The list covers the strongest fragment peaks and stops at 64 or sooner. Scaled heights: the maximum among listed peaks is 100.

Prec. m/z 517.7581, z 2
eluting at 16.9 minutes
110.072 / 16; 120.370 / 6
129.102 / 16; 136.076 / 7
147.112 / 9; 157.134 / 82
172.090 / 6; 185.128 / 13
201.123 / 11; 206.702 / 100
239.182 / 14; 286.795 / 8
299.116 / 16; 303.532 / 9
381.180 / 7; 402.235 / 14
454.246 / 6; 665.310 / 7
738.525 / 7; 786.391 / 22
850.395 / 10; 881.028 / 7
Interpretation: ALNAFHSM(+15.99)K 0.99
Modified residues: oxidation on M8
Elemental formula: C45H71N13O13S
Monoisotopic mass: 1033.5015 Da
Precursor mass error: +0.1 ppm
Matched intensity: 46%
Bonds covered: 4 of 8
Organism: Pyrococcus furiosus
Observed mass: 1033.502 Da
Fragment assignments:
110.072,imm(H)
129.102,y1-H2O
147.112,y1
157.134,a2
185.128,b2
381.180,y3
665.310,y5
786.391,y7-CH4SO
850.395,y7

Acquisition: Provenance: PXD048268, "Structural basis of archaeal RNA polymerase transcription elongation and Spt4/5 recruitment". The sample was obtained from Pyrococcus furiosus. Sample conditions: material: His-tag affinity eluate from cell lysate; genotype: His-tagged rpoD (RNA polymerase subunit D); treatment: pulldown bait: His-tagged RNA polymerase; time: 12 hours growth; medium: half-strength SME with yeast extract, peptone, pyruvate; setting: 95 °C, anaerobic. Proteins were subjected to digestion with trypsin. Instrument for these spectra: Q Exactive HF.